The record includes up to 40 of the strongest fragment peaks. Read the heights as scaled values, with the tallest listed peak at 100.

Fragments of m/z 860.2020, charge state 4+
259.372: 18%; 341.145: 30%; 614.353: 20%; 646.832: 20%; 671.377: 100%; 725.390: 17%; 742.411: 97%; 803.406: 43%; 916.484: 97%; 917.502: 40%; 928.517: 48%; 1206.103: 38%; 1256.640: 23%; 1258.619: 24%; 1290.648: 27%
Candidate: KQGFDLNIPGGEIDTSLKAPDVDVSVAGPDAALK
Probability: 0.60
Observed mass: 3436.779 Da
Peaks accounted for:
341.145,internal-PGGE
614.353,y6
671.377,y7
725.390,y8-NH3
742.411,y8
803.406,b7
916.484,b8
928.517,y10
1206.103,b23 2+
1256.640,b12
1290.648,b25-NH3 2+

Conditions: Derived from Mus musculus. enzyme=trypsin. Spectra from Orbitrap Exploris 480, fragmentation method HCD.